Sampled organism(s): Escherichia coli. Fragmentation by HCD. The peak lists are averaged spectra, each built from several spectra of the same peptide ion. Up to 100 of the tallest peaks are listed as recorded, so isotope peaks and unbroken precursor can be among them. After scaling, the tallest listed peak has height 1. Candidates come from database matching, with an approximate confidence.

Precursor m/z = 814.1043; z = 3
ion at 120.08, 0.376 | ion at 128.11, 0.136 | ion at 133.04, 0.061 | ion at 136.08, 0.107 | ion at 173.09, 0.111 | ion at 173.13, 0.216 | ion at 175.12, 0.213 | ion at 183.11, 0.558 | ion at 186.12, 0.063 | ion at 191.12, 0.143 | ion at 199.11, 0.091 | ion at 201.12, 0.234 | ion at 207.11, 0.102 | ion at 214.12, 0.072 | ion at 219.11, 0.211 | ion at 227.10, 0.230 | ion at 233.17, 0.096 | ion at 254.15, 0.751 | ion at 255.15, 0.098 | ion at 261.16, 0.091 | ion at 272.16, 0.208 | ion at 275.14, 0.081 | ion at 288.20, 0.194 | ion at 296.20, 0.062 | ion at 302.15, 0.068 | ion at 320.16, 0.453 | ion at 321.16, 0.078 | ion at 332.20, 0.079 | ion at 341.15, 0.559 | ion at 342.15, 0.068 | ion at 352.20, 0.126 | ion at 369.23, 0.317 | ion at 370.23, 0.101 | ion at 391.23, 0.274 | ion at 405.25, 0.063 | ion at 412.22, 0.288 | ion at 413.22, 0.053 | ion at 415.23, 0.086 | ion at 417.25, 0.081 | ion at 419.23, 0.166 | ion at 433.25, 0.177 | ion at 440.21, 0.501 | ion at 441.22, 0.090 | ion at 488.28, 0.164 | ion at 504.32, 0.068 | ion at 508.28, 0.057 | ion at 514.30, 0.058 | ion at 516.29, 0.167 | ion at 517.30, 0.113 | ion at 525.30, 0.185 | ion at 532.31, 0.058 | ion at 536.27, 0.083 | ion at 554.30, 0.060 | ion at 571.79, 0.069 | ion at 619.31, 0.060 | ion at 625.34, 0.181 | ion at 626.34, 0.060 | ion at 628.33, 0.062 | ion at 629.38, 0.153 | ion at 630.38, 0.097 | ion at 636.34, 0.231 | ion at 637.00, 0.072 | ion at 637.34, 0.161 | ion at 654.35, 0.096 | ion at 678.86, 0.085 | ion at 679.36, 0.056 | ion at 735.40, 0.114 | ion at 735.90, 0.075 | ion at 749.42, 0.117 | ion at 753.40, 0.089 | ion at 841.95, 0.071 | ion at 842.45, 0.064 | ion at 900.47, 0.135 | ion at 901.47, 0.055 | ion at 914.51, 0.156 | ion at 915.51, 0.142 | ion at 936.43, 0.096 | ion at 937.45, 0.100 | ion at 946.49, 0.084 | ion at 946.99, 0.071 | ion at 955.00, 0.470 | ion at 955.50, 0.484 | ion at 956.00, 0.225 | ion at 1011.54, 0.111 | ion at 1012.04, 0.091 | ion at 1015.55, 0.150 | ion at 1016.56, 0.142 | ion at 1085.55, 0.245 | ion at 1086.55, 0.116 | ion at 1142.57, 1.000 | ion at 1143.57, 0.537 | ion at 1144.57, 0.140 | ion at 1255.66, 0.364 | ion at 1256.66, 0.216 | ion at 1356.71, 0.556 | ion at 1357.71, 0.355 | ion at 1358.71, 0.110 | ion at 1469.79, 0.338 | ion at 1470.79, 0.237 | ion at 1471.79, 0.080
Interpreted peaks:
y1 +R	175.12
y2 +L	288.20
y3 +E	417.25
y4 +A	488.28
y5 +H	625.34
y6 +Q	753.40
y7 +F	900.47
y9 +GQ	1085.55
y10 +G	1142.57
y10(2+)	571.79
y11 +I	1255.66
y11(2+)	628.33
y12 +T	1356.71
y12(2+)	678.86
y13 +L	1469.79
y13(2+)	735.40
y15(2+) +NV	841.95
y17(2+) +PE	955.00
y18(2+) +L	1011.54
b2 +VT	201.12
b3 +A	272.16
b4 +F	419.23
b5 +L	532.31
y17-NH3(2+)	946.49
b2-H2O	183.11
b3-H2O	254.15
b5-H2O	514.30
a2	173.13
a4	391.23
a5	504.32
internal TA	173.09
internal NV-CO	186.12
internal AF-CO	191.12
internal PE-CO	199.11
internal NV	214.12
internal AF	219.11
internal PE	227.10
internal FL-CO	233.17
internal FL	261.16
internal TAF-H2O	302.15
internal TAF	320.16
internal AFL	332.20
internal PEN	341.15
internal TAFL	433.25
internal PENV	440.21
internal PENVLT	654.35
imm F	120.08
b3-H2O iso1	255.15
internal TAF iso1	321.16
internal PEN iso1	342.15
internal PENV iso1	441.22
y5 iso1	626.34
y12(2+) iso1	679.36
y13(2+) iso1	735.90
y15(2+) iso1	842.45
y7 iso1	901.47
y17-NH3(2+) iso1	946.99
y17(2+) iso1	955.50
y17(2+) iso2	956.00
y18(2+) iso1	1012.04
y9 iso1	1086.55
y10 iso1	1143.57
y10 iso2	1144.57
y11 iso1	1256.66
y12 iso1	1357.71
y12 iso2	1358.71
y13 iso1	1470.79
y13 iso2	1471.79
Best candidate: VTAFLPENVLTIGGQFQHAELR (0.99)
Theoretical neutral mass: 2439.2910 Da
Intensity explained: 78%
Backbone bonds with an ion: 17 of 21
Order not fixed by the main ion series: V1-T2, P6-E7, N8-V9, G14-Q15